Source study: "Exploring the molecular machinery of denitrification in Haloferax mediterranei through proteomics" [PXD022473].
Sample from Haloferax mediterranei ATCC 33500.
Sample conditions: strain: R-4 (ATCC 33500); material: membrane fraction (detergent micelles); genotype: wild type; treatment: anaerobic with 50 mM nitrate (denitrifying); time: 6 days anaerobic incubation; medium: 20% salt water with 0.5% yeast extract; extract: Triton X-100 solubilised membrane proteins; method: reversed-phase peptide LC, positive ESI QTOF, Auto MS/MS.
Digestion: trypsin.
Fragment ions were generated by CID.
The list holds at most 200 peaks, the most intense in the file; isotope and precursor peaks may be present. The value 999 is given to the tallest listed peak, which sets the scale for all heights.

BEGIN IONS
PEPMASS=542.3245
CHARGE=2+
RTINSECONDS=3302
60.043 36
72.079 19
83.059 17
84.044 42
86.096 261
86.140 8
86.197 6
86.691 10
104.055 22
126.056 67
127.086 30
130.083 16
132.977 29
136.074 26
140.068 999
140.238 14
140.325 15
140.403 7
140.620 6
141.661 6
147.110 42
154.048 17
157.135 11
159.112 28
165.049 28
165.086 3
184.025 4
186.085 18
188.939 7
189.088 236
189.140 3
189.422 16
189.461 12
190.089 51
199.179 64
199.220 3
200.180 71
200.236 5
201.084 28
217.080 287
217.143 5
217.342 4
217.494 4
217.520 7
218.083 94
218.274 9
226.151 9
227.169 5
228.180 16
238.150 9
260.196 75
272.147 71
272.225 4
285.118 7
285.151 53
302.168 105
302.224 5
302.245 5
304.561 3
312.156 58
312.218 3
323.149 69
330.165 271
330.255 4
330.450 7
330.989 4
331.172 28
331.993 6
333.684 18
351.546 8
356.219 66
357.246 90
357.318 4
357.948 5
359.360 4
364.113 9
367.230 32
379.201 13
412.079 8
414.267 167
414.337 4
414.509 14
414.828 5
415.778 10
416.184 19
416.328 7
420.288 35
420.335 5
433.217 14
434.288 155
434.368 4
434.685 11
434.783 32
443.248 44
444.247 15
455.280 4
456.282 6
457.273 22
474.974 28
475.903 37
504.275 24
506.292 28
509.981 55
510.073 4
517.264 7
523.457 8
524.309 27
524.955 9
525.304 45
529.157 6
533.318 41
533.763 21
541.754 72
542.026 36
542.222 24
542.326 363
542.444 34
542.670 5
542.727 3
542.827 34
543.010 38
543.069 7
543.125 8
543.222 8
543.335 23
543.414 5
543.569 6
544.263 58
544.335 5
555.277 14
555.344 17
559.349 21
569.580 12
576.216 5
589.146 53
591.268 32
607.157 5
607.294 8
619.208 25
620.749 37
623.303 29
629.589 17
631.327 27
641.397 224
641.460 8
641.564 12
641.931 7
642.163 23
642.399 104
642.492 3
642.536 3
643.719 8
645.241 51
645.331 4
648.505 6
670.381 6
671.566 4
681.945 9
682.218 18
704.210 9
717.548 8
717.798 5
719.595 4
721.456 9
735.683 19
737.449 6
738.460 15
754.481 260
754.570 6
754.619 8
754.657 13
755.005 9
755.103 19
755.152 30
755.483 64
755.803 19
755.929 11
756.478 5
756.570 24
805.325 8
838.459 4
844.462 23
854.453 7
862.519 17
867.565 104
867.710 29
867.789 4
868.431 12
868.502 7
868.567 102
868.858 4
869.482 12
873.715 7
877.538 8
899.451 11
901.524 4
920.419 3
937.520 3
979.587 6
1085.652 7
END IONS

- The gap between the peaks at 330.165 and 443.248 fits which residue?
  The residue matching the gap of 113.083 is leucine or isoleucine (L/I), residue mass 113.084.

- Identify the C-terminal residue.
  K, lysine.

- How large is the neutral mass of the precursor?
  Multiplying (m/z − 1.00728) by 2 gives a neutral mass of 1082.634 Da.

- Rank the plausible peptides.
  SEILVQGPLK, 99%

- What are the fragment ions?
  147.110 y1 | 260.196 y2 | 357.246 y3 | 414.267 y4 | 641.397 y6 | 754.481 y7 | 867.565 y8 | 434.288 y8++ | 217.080 b2 | 330.165 b3 | 443.248 b4 | 670.381 b6 | 937.520 b9 | 525.304 y5-NH3 | 737.449 y7-NH3 | 979.587 y9-NH3 | 312.156 b3-H2O | 524.309 b5-H2O | 60.043 a1 | 189.088 a2 | 302.168 a3 | 533.318 p-H2O++ | 542.326 p++ | 186.085 internal QG | 356.219 internal EIL | 72.079 V immonium | 84.044 E-H2O immonium | 86.096 L/I immonium | 444.247 b4 isotope

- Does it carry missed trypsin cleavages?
  Missed sites: 0.